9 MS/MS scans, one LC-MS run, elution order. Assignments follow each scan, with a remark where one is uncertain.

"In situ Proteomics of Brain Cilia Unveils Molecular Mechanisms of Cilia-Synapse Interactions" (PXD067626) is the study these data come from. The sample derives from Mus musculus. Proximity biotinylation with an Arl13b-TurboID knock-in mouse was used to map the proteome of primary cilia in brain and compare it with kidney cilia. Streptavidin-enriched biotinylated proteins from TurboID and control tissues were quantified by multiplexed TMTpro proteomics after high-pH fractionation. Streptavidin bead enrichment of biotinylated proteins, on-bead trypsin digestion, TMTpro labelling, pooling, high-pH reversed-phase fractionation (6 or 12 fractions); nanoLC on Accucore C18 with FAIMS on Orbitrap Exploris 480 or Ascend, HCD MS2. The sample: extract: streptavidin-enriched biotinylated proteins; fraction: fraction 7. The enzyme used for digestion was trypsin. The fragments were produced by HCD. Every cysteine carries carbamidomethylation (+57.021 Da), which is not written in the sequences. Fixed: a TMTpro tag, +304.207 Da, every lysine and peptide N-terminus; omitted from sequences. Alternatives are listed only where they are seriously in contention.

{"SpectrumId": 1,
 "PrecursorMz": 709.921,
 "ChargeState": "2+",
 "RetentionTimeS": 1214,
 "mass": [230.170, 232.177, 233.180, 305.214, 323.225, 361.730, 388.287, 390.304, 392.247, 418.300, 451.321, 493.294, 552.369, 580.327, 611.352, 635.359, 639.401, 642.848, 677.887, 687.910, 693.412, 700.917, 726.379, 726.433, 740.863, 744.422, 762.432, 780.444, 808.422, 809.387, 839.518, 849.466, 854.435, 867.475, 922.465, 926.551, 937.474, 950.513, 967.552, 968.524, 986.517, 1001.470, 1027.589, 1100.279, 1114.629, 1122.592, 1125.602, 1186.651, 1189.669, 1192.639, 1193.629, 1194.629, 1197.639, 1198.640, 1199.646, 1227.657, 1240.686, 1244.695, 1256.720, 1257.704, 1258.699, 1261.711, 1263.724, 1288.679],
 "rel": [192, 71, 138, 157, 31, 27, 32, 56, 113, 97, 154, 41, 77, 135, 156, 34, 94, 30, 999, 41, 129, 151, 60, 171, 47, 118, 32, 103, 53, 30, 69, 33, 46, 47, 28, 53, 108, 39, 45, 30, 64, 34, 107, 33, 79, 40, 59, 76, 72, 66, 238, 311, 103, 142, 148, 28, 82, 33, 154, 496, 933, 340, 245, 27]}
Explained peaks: 305.21 intact tag; 392.25 b1; 451.32 y1; 493.29 b2; 552.37 y2; 580.33 b3; 639.40 y3; 693.41 b4; 700.92 precursor-H2O++; 726.43 y4; 762.43 b5-H2O; 780.44 b5; 839.52 y5; 849.47 b6-H2O; 867.48 b6; 926.55 y6; 950.51 b7-H2O; 968.52 b7; 1027.59 y7
Possible sequences:
1) STSLSSTK, 0.99
Modified residues: only the fixed ones; Chemical formula: C48[13C]14H109N11[15N]4O21; Intensity explained: 22%; Source protein: Serine/threonine-protein kinase DCLK1 (Dclk1, Q9JLM8); Residues: 353-360; Termini: one end was not made by the enzyme; Residues the ladder does not order: none

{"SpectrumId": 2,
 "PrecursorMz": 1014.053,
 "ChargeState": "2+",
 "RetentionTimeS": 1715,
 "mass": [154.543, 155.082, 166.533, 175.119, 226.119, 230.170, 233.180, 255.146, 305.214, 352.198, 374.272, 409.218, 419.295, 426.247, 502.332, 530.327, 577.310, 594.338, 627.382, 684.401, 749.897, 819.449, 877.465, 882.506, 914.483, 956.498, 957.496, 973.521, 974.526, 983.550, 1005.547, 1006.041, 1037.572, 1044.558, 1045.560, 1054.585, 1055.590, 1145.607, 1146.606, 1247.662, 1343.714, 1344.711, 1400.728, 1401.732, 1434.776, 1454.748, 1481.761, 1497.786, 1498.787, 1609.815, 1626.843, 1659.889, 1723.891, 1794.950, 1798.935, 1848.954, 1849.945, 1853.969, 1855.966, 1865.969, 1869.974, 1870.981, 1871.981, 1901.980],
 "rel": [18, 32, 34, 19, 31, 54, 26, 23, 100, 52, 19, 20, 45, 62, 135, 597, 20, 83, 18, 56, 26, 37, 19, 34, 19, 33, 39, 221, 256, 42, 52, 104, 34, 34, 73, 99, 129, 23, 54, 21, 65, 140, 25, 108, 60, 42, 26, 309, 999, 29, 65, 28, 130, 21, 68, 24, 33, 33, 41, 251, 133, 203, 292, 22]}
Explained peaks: 175.12 y1; 226.12 int APG; 255.15 y2-NH3; 305.21 intact tag; 352.20 y3-NH3; 374.27 a1; 409.22 y4-NH3; 426.25 y4; 502.33 a2; 530.33 b2; 577.31 y6-NH3; 594.34 y6; 627.38 b3; 684.40 b4; 819.45 y8; 882.51 b6; 956.50 y10-NH3; 957.50 y10-NH3 isotope; 973.52 y10; 974.53 y10 isotope; 983.55 b7; 1005.55 precursor-NH3++; 1006.04 precursor-NH3++ isotope; 1037.57 b8-NH3; 1044.56 y11; 1054.59 b8; 1055.59 b8 isotope; 1145.61 y12; 1343.71 y14; 1400.73 y15; 1497.79 y16
Possible sequences:
1) PQPGPTTAPGPQPAGPPR, 0.99
Modified residues: only the fixed ones; Chemical formula: C84[13C]7H144N24[15N]2O26; Intensity explained: 47%; Source protein: Protein bassoon (Bsn, O88737); Residues: 3836-3853; Residues the ladder does not order: P1-Q2, P5-T6, P9-G10, P11-Q12, P13-A14, G15-P17

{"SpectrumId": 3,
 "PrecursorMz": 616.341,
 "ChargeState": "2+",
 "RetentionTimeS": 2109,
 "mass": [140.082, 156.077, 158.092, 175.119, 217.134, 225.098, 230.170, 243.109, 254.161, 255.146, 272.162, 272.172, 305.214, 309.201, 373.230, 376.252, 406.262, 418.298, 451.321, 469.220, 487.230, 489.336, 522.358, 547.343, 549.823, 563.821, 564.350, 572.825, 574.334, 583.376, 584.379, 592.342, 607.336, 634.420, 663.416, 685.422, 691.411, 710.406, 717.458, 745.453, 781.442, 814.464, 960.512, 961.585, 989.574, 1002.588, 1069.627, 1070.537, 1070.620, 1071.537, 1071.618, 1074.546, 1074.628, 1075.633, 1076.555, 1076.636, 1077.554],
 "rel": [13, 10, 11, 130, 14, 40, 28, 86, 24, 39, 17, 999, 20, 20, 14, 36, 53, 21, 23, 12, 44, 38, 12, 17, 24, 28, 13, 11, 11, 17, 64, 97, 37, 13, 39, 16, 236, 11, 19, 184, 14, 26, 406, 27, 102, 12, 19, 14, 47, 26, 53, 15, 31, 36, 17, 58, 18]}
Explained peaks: 158.09 y1-NH3; 175.12 y1; 254.16 y2-H2O; 255.15 y2-NH3; 272.17 y2; 305.21 intact tag; 406.26 b1; 564.35 a2; 574.33 b2-H2O; 592.34 b2; 607.34 precursor-H2O++; 663.42 a3; 691.41 b3; 960.51 b6
Possible sequences:
1) TWVPGDPR, 0.95
Modified residues: only the fixed ones; Chemical formula: C50[13C]7H87N13[15N]2O15; Intensity explained: 61%; Source protein: Mediator of RNA polymerase II transcription subunit 4 (Med4, Q9CQA5); Residues: 166-173; Termini: one end was not made by the enzyme; Residues the ladder does not order: P4-D6

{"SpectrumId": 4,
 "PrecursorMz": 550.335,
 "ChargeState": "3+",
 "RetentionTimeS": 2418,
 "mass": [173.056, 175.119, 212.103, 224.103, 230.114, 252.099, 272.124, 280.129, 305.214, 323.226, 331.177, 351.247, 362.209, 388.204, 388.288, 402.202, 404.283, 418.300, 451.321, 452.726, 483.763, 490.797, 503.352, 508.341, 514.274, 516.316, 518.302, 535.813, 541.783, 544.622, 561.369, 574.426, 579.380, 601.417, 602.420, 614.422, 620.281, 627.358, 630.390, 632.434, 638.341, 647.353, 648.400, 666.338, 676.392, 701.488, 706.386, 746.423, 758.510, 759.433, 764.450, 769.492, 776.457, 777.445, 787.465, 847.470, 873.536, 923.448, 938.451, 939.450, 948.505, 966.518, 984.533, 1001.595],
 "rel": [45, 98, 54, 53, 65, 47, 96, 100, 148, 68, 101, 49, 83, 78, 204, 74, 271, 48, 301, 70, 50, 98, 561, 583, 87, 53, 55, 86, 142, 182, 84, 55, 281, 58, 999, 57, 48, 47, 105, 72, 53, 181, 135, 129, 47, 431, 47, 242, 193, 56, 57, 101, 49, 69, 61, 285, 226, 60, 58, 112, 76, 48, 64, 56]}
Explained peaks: 173.06 int GD; 272.12 int VGD; 305.21 intact tag; 404.28 b1; 451.32 y1; 503.35 b2; 508.34 y2; 561.37 y3-H2O; 574.43 a3; 579.38 y3; 602.42 b3; 630.39 y4-H2O; 648.40 y4; 701.49 b4; 758.51 b5; 759.43 y5-NH3; 776.46 y5; 873.54 b6; 948.51 y7; 1001.60 b7
Possible sequences:
1) VVVVGDQS[Dehydrated]AGK, 0.90
Modified residues: dehydration on S8; Chemical formula: C61[13C]14H127N15[15N]4O21; Intensity explained: 55%; Residues the ladder does not order: none

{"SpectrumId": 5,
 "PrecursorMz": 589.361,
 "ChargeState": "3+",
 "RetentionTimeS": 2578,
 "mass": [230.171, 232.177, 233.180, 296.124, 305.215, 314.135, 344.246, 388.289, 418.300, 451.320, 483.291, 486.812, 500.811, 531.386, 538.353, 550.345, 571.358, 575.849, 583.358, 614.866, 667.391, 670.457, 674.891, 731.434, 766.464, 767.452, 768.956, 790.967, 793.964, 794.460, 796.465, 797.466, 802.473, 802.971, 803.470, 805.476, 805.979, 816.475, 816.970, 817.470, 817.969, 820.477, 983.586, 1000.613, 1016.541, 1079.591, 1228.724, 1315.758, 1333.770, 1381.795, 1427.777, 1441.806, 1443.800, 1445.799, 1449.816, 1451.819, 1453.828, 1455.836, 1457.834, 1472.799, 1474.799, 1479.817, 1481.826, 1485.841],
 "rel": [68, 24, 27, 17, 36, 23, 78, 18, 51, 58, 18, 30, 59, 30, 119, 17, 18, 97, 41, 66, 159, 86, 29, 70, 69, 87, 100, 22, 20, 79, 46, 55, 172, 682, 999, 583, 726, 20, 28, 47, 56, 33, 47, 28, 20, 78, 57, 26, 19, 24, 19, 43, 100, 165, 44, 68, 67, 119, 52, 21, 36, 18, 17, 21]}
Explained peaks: 305.22 intact tag; 344.25 b3++; 418.30 b1; 451.32 y1; 500.81 b6++; 531.39 b2; 538.35 y2; 550.35 b7++; 583.36 precursor-H2O+++; 614.87 b8++; 667.39 y3; 670.46 b3-NH3; 674.89 y9++; 766.46 y4; 983.59 b6-NH3; 1000.61 b6; 1079.59 y7; 1228.72 b8; 1315.76 b9
Possible sequences:
1) LLRPSEVESK, 0.99
Modified residues: only the fixed ones; Chemical formula: C66[13C]14H138N16[15N]4O23; Intensity explained: 18%; Source protein: Active breakpoint cluster region-related protein (Abr, Q5SSL4); Residues: 804-813; Termini: one end was not made by the enzyme; Residues the ladder does not order: P4-E6

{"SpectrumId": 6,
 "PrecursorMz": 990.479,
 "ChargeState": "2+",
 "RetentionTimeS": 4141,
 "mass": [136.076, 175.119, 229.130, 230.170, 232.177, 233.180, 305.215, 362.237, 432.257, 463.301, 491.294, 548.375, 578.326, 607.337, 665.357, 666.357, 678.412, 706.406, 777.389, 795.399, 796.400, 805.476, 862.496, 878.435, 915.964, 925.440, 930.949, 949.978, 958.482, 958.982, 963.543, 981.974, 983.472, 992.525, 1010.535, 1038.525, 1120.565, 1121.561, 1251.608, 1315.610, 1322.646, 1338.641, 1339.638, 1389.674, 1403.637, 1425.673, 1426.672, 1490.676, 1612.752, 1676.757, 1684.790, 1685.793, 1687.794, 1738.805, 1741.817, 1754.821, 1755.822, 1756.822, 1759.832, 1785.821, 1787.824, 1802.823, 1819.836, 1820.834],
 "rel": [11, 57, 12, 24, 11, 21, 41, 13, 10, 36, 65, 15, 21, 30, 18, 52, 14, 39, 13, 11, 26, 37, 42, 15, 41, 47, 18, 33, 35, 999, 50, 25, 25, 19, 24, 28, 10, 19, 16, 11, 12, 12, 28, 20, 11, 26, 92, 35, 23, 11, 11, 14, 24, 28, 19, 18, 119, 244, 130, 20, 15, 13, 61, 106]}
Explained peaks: 136.08 imm(Y); 175.12 y1; 229.13 y2-NH3; 305.22 intact tag; 432.26 y4; 463.30 a1; 491.29 b1; 578.33 b2; 665.36 b3; 666.36 y6; 777.39 y7-H2O; 795.40 y7; 796.40 b4; 878.44 y8-CH4SO; 925.44 b5; 958.48 precursor-CH4SO++; 981.97 precursor-NH3++; 1010.54 a6; 1038.53 b6; 1120.57 y10-CH4SO; 1121.56 b7-CH4SO; 1251.61 y11-CH4SO; 1315.61 y11; 1338.64 y12-CH4SO; 1425.67 y13-CH4SO; 1787.82 b13-H2O
Possible sequences:
1) WSSMEIM[Oxidation]EAYSVAR, 0.90
Modified residues: oxidation on M7; Chemical formula: C80[13C]7H135N19[15N]2O27S2; Intensity explained: 21%; Source protein: Voltage-gated potassium channel subunit beta-2 (Kcnab2, P62482); Residues: 190-203; Residues the ladder does not order: A9-Y10, S11-A13

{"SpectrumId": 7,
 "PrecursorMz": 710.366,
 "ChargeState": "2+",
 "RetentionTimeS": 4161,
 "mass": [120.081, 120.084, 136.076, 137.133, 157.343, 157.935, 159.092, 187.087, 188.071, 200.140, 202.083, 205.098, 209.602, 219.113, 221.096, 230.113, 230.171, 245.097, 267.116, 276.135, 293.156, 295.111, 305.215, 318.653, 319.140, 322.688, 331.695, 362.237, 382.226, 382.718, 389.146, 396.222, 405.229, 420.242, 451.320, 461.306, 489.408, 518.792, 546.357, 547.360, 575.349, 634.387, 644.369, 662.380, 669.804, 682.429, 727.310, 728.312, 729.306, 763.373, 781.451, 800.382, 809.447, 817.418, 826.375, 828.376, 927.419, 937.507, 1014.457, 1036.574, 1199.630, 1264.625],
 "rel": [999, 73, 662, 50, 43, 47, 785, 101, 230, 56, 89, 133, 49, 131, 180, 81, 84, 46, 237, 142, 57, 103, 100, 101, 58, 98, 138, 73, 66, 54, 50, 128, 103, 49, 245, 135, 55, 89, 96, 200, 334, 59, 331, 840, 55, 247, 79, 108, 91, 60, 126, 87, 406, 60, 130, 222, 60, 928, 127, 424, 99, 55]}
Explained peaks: 120.08 imm(F); 136.08 imm(Y); 202.08 int NS; 221.10 y2; 267.12 int YM-CO; 276.14 int FQ; 295.11 int YM; 305.22 intact tag; 362.24 b1; 461.31 b2; 575.35 b3; 634.39 a4; 644.37 b4-H2O; 662.38 b4; 781.45 a5; 809.45 b5; 937.51 b6; 1036.57 b7; 1199.63 b8
Possible sequences:
1) GVNSFQVYMA, 0.99
Modified residues: only the fixed ones; Chemical formula: C58[13C]7H99N13[15N]2O18S; Intensity explained: 56%; Source protein: Dihydropyrimidinase-related protein 1 (Crmp1, P97427); Residues: 160-169; Termini: one end was not made by the enzyme; Residues the ladder does not order: M9-A10

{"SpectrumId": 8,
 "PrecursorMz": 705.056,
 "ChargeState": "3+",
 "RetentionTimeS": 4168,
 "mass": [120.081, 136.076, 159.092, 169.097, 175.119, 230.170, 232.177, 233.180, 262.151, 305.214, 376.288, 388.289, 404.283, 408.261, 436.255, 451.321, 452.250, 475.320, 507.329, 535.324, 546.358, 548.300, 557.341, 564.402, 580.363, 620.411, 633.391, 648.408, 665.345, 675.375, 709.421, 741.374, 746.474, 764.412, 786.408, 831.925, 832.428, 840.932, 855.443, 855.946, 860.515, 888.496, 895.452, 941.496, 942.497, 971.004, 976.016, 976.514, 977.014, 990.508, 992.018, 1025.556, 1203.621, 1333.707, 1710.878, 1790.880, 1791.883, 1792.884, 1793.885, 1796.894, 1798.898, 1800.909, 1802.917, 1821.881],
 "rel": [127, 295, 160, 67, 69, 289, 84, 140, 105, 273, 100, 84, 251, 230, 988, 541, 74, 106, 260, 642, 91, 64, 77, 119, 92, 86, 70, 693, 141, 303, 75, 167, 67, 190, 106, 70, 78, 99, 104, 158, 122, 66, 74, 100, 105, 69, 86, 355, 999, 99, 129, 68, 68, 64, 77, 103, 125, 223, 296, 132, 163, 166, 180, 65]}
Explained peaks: 136.08 imm(Y); 305.21 intact tag; 376.29 a1; 404.28 b1; 451.32 y1; 475.32 b2; 546.36 b3; 709.42 b4; 855.44 y12++; 855.95 y12++ isotope; 1333.71 y8
Possible sequences:
1) VAAYAAQLEQYQK, carrying a sodium ion in place of a proton (+21.982 Da) at an undetermined site, 0.40

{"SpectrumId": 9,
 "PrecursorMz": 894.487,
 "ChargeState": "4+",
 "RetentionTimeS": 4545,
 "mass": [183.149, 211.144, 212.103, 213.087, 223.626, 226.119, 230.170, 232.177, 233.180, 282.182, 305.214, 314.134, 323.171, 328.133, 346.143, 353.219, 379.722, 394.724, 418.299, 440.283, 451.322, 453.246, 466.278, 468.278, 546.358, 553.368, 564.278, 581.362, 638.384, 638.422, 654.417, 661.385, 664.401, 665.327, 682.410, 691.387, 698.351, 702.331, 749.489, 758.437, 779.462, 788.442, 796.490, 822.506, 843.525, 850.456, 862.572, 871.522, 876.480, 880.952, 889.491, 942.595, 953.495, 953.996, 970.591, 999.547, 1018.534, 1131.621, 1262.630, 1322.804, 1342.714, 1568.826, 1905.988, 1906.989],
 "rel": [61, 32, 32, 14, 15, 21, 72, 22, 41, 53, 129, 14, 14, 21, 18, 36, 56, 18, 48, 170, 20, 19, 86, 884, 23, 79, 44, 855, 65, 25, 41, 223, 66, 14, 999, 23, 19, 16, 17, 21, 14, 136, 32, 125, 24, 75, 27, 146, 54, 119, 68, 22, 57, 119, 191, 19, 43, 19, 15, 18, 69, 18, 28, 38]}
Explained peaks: 282.18 int PIA; 305.21 intact tag; 323.17 int PQP; 328.13 int PTM[Oxidation]-H2O; 346.14 int PTM[Oxidation]; 353.22 int PIAA; 394.72 y7++; 418.30 b1; 453.25 int QPNL; 466.28 y4; 546.36 b2; 564.28 int PPSGPQ; 661.39 b3; 691.39 y6; 758.44 b4; 788.44 y7; 843.53 a5; 871.52 b5; 889.49 y8; 942.60 a6; 953.50 y18++; 954.00 y18++ isotope; 970.59 b6; 1018.53 y9; 1131.62 y10; 1322.80 b10; 1342.71 y12; 1905.99 y18; 1906.99 y18 isotope
Possible sequences:
1) LQDPLVPIAAPTM[Oxidation]PPSGPQPNLETPPQPPPR with an M+2 precursor, 0.95
Modified residues: oxidation on M13; Chemical formula: C155[13C]7H259N39[15N]2O47S; Intensity explained: 30%; Source protein: Synaptojanin-1 (Synj1, Q8CHC4); Residues: 1257-1287; Residues the ladder does not order: P7-A10, P11-M13, P14-Q19, P20-N21, P26-Q27, P28-R31